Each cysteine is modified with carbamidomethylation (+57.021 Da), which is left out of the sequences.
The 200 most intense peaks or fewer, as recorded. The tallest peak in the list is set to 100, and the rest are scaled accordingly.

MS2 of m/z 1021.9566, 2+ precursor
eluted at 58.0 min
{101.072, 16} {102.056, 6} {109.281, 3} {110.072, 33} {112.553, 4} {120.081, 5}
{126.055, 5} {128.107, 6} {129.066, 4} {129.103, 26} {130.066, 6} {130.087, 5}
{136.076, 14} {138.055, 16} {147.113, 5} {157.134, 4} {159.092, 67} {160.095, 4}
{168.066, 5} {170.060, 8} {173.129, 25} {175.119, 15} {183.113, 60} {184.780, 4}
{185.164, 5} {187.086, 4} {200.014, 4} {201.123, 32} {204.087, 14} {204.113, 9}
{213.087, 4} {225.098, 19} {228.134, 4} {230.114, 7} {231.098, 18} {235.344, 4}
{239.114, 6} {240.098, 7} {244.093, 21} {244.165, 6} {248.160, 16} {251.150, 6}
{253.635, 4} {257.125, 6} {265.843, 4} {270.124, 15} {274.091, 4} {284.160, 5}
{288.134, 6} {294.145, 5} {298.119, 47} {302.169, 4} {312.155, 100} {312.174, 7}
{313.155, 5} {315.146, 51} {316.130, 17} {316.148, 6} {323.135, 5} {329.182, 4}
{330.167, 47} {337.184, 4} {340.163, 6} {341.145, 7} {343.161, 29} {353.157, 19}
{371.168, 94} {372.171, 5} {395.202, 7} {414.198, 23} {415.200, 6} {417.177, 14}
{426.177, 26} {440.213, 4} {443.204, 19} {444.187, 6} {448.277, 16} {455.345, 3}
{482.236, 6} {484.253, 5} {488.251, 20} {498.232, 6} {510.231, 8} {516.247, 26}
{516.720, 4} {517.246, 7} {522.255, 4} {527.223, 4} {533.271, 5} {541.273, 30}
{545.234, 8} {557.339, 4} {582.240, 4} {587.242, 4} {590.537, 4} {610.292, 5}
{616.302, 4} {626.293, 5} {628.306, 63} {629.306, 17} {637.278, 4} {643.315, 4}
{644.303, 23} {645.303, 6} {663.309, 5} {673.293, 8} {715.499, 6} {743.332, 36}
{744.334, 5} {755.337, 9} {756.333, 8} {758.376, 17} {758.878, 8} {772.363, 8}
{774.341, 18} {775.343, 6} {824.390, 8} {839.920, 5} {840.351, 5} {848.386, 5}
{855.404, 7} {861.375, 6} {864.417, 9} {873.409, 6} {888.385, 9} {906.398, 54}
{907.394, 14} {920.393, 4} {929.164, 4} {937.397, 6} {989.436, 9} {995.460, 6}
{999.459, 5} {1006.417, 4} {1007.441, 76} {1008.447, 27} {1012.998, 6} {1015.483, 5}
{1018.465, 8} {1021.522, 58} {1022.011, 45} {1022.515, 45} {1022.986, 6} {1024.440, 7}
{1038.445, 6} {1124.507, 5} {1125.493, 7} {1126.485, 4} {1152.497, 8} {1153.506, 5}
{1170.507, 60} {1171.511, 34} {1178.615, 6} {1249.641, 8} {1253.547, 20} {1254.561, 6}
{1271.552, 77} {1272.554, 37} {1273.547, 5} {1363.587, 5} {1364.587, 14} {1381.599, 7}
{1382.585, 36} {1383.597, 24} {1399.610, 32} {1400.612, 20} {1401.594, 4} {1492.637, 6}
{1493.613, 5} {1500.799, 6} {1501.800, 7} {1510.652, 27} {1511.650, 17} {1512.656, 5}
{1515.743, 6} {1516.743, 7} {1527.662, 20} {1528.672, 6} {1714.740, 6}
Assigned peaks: y4 = 371.168, y5 = 484.253, y6 = 541.273, y7 = 628.306, y8 = 743.332, y9 = 906.398, y10 = 1007.441, y11 = 1170.507, y12 = 1271.552, y13 = 1399.610, y14 = 1527.662, b2 = 201.123, b3 = 330.167, b4 = 516.247, b5 = 644.303, b6 = 772.363, b7 = 873.409, y2-H2O = 129.066, y4-H2O = 353.157, y7-H2O = 610.292, y9-H2O = 888.385, y10-H2O = 989.436, y11-H2O = 1152.497, y12-H2O = 1253.547, y13-H2O = 1381.599, y13-NH3 = 1382.585, y14-NH3 = 1510.652, b2-H2O = 183.113, b3-H2O = 312.155, b4-H2O = 498.232, b5-H2O = 626.293, b6-NH3 = 755.337, b7-H2O = 855.404, b8-H2O = 1018.465, a2 = 173.129, a3 = 302.169, a4 = 488.251, int TE-H2O = 213.087, int HS = 225.098, int QT = 230.114, int TE = 231.098, int IH = 251.150, int QQ = 257.125, int EW-CO = 288.134, int EW-H2O = 298.119, int WQ = 315.146, int EW = 316.130, int SGIH = 395.202, int TEW = 417.177, int EWQ-H2O = 426.177, int WQQ = 443.204, int EWQ = 444.187, int TEWQ = 545.234, imm(Q) = 101.072, imm(E) = 102.056, imm(H) = 110.072, imm(Y) = 136.076, imm(W) = 159.092, imm(W) isotope = 160.095, b3-H2O isotope = 313.155, int WQ isotope = 316.148, y4 isotope = 372.171, b4 isotope = 517.246, y7 isotope = 629.306, b5 isotope = 645.303, y8 isotope = 744.334, b6-NH3 isotope = 756.333, y9 isotope = 907.394, y10 isotope = 1008.447, y11-H2O isotope = 1153.506, y11 isotope = 1171.511, y12-H2O isotope = 1254.561, y12 isotope = 1272.554, y12 2nd isotope = 1273.547, y13-NH3 isotope = 1383.597, y13 isotope = 1400.612, y14-NH3 isotope = 1511.650, y14-NH3 2nd isotope = 1512.656, y14 isotope = 1528.672
Peptide: VTEWQQTYTYDSGIHSGA 0.99
PTMs: none
Precursor error: -1.5 ppm
Cleavages seen: 13 of 17

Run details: Origin (species): Homo sapiens. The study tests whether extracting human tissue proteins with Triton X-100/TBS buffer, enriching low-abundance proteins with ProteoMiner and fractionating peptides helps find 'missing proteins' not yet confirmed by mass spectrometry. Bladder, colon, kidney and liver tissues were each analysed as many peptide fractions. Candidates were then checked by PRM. Sample conditions: material: bladder tissue; method: LC-MS/MS, Q Exactive HF. The spectra were recorded with HCD fragmentation.